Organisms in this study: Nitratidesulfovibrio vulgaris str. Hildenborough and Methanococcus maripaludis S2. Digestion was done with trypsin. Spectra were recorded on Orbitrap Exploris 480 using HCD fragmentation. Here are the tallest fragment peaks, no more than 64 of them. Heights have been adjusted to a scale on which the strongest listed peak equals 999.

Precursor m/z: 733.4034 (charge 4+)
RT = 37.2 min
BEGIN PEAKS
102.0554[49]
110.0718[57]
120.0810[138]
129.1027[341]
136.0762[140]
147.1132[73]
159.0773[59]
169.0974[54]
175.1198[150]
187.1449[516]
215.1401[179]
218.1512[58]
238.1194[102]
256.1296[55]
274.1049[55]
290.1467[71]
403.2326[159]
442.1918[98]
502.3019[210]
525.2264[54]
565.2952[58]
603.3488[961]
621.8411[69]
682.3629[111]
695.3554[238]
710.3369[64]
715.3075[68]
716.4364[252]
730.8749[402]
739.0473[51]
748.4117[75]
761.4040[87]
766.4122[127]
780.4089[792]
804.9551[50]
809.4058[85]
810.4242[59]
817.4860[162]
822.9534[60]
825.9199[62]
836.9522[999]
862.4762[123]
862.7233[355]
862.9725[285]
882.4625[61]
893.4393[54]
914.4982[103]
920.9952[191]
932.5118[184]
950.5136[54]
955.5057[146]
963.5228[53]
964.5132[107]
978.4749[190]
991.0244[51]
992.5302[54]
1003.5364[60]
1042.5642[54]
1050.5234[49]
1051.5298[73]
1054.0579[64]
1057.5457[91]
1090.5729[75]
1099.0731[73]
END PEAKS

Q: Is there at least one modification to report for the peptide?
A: Yes. Present: oxidation on M11.

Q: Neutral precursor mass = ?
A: 2929.584 Da. Working: subtract the proton mass 1.00728 from the m/z, then multiply by 4.

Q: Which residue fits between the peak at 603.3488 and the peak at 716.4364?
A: The interval measures 113.0876 and matches leucine or isoleucine (L/I), residue mass 113.0841.

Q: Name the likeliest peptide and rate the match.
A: LYRPFSVEHLM[Oxidation]AVLPASADTITVLDR
ID confidence: fairly confident, 90%
Also possible: none found

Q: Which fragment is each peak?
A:
- b14++, 836.9522
- y5, 603.3488
- b13++, 780.4089
- internal-TI-CO, 187.1449
- b12++, 730.8749
- y6, 716.4364
- b11++, 695.3554
- y4, 502.3019
- b16++, 920.9952
- y8, 932.5118
- internal-TI, 215.1401
- y7, 817.4860
- y3, 403.2326
- y1, 175.1198
- b17-H2O++, 955.5057
- Imm-Y, 136.0762
- Imm-F, 120.0810
- b17++, 964.5132
- y8-H2O, 914.4982
- internal-PAS-H2O, 238.1194
- internal-PASAD, 442.1918
- b19++, 1057.5457
- y10, 1090.5729
- b20-H2O++, 1099.0731
- y2, 290.1467
- b10++, 621.8411
- y9, 1003.5364
- b22+++, 810.4242
- internal-AS, 159.0773
- b9++, 565.2952
- Imm-H, 110.0718
- internal-PAS, 256.1296
- internal-SAD, 274.1049
- b8, 992.5302
- internal-PA, 169.0974
- b18-H2O++, 991.0244
- b20+++, 739.0473
- Imm-E, 102.0554

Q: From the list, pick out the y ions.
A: y1, y2, y3, y4, y5, y6, y7, y8, y9 and y10.